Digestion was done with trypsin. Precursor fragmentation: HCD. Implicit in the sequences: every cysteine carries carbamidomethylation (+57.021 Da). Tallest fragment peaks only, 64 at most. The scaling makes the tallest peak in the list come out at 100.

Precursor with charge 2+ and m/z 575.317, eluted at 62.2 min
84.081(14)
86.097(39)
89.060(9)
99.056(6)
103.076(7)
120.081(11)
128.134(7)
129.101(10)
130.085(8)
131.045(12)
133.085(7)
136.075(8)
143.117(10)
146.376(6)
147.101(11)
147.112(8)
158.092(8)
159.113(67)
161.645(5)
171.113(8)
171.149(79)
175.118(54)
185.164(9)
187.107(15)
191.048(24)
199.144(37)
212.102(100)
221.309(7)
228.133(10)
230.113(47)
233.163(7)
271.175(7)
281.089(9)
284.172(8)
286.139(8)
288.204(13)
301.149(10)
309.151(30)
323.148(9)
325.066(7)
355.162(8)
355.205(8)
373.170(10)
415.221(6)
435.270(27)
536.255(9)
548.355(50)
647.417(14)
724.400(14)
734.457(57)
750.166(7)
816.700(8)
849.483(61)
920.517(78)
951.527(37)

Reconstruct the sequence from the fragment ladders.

The precursor ion (m/z 575.317, charge 2+) has a neutral mass of 1148.619 Da.

y ladder from the C-terminus, baseline water + proton = 19.018:
y1 175.118: +156.100 = R
y2 288.204: +113.086 = L/I
y3 435.270: +147.066 = F
y4 548.355: +113.085 = L/I
y5 647.417: +99.062 = V
y6 734.457: +87.040 = S
y7 849.483: +115.026 = D
y8 920.517: +71.034 = A
Gap from the last y ion to MH+: 229.11 = possibly Q + T

From a start of one proton (1.007), the b ions read from the N-terminal end:
b1 131.045: +130.038 = S with the terminal +43.01
b2 230.113: +99.068 = V
b3 301.149: +71.036 = A

Match: [Carbamyl]-SVADSVLFLR, calculated mass 1148.619 Da. The mass differences alone cannot distinguish L from I.

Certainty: 0.99
Fragment matches:
- y1 +R, 175.118
- y2 +L, 288.204
- y3 +F, 435.270
- y4 +L, 548.355
- y5 +V, 647.417
- y6 +S, 734.457
- y7 +D, 849.483
- y8 +A, 920.517
- b1 +[Carbamyl]-S, 131.045
- b2 +V, 230.113
- b3 +A, 301.149
- y1-NH3, 158.092
- y2-NH3, 271.175
- b2-H2O, 212.102
- VA-CO internal, 143.117
- SV-CO internal, 159.113
- VA internal, 171.113
- SV internal, 187.107
- VAD internal, 286.139
- VADS internal, 373.170
- DSVL internal, 415.221
- L/I immonium, 86.097
- F immonium, 120.081